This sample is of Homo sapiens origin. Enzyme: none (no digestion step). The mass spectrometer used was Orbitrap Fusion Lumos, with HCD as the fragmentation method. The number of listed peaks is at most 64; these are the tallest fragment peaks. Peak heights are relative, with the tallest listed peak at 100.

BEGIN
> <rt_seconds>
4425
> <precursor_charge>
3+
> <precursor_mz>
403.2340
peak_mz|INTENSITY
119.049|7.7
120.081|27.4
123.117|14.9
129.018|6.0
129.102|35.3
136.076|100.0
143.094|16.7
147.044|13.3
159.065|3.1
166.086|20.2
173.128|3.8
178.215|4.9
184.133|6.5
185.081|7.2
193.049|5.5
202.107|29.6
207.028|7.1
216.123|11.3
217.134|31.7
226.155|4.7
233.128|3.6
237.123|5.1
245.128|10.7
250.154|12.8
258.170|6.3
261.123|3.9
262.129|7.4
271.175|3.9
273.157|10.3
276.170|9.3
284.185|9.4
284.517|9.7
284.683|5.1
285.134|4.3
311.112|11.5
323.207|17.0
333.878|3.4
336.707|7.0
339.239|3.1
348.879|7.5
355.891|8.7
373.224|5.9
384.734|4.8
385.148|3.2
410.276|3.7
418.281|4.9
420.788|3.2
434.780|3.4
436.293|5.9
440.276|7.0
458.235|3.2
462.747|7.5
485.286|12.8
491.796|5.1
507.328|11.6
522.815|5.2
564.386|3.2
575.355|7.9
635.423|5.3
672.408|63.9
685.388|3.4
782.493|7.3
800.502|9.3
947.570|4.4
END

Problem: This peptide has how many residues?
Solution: Peptide length = 10 residues.

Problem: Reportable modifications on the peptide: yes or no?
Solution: No modification to report.

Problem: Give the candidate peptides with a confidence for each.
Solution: YPFKPPKIAF (0.99)

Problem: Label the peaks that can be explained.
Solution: 120.081: imm F, 136.076: imm Y, 166.086: y1, 233.128: a2, 237.123: y2, 261.123: b2, 323.207: int. KPP, 336.707: y6++, 339.239: int. PKI, 348.879: y9+++, 373.224: int. PFK, 410.276: int. PKIA, 436.293: int. PPKI, 507.328: int. PPKIA, 522.815: y9++, 575.355: y5, 672.408: y6, 800.502: y7, 947.570: y8